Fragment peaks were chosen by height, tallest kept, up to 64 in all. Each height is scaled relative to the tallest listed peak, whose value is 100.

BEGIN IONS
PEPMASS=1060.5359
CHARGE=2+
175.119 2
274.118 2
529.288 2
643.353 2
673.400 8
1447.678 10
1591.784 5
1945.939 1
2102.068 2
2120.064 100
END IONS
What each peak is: y(1) at 175.119, y(6) at 673.400, y(15) at 1591.784, b(2) at 274.118, b(4) at 529.288, b(13) at 1447.678, p at 2120.064
Sequence: SWVRPC[Carbamidomethyl]VVYGGADIGSQLR, about even, 60%; else none of these, about even, 40%

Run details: Sampled organism(s): Verticillium dahliae JR2. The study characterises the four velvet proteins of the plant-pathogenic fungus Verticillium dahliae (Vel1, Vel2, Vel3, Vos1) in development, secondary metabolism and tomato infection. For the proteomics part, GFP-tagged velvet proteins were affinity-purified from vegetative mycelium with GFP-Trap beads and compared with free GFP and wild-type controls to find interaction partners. Sample conditions: strain: JR2; material: mycelium; medium: potato dextrose medium; time: 72 h growth; extract: GFP-Trap affinity pull-down. The proteins were cleaved with trypsin. Analysis was carried out on Q Exactive HF. The peak lists were processed by MaxQuant, which moves fragments of known charge to their 1+ m/z.